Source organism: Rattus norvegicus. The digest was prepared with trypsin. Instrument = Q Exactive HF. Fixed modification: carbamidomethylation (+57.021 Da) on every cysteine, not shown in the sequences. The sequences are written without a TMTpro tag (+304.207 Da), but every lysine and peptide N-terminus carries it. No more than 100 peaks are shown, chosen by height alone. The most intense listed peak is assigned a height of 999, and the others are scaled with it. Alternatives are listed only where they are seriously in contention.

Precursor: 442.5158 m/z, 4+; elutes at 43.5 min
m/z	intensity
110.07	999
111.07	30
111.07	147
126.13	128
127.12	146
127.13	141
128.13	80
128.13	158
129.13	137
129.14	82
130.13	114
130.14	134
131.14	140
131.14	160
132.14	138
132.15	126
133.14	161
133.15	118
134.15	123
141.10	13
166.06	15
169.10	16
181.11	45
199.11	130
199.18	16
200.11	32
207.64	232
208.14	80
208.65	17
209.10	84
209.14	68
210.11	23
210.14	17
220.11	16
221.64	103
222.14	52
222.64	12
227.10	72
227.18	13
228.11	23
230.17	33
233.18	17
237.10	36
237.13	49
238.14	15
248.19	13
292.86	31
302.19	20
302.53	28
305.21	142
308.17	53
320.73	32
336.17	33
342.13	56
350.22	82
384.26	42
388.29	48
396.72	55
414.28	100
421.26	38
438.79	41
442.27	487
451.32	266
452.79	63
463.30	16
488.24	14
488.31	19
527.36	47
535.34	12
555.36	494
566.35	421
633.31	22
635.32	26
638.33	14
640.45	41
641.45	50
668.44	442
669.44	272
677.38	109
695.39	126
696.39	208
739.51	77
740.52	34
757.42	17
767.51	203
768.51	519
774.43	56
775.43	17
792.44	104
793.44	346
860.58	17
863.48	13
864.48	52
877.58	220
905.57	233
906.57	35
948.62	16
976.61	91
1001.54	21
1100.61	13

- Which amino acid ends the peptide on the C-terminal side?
  Lysine (K)

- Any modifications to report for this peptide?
  No, nothing to report.

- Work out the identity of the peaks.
  451.32 -> y1 +K, 566.35 -> y2 +D, 695.39 -> y3 +E, 792.44 -> y4 +P, 396.72 -> y4^2, 863.48 -> y5 +A, 221.64 -> b1^2 +H, 555.36 -> b2 +L, 668.44 -> b3 +L, 767.51 -> b4 +V, 384.26 -> b4^2, 452.79 -> b5^2 +H, 302.19 -> b5^3, 488.31 -> b6^2 +A, 677.38 -> y3-H2O, 774.43 -> y4-H2O, 414.28 -> a1, 527.36 -> a2, 640.45 -> a3, 739.51 -> a4, 141.10 -> AP-CO internal, 169.10 -> AP internal, 181.11 -> HA-CO internal, 199.11 -> PE-CO internal, 199.18 -> LL-CO internal, 209.10 -> HA internal, 209.14 -> VH-CO internal, 227.10 -> PE internal, 227.18 -> LL internal, 237.13 -> VH internal, 308.17 -> VHA internal, 342.13 -> PED internal, 350.22 -> LVH internal, 421.26 -> LVHA internal, 463.30 -> LLVH internal, 110.07 -> Imm-H, 305.21 -> intact tag, 126.13 -> tag reporter, 127.12 -> tag reporter, 127.13 -> tag reporter, 128.13 -> tag reporter, 128.13 -> tag reporter, 129.13 -> tag reporter, 129.14 -> tag reporter, 130.13 -> tag reporter, 130.14 -> tag reporter, 131.14 -> tag reporter, 131.14 -> tag reporter, 132.14 -> tag reporter, 132.15 -> tag reporter, 133.14 -> tag reporter, 133.15 -> tag reporter, 134.15 -> tag reporter, 111.07 -> Imm-H isotope, 200.11 -> PE-CO internal isotope, 210.11 -> HA internal isotope, 210.14 -> VH-CO internal isotope, 222.14 -> b1^2 isotope, 222.64 -> b1^2 2nd isotope, 228.11 -> PE internal isotope, 238.14 -> VH internal isotope, 669.44 -> b3 isotope, 740.52 -> a4 isotope, 775.43 -> y4-H2O isotope

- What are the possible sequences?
  HLLVHAPEDK, confident

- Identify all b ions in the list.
  b1, b2, b3, b4, b5 and b6.

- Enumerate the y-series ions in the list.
  y1, y2, y3, y4 and y5.

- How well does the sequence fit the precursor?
  Compared with the calculated m/z (442.5157), the error amounts to +0.3 ppm.

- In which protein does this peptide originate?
  ATP-citrate synthase (Acly, P16638), residues 168 to 177.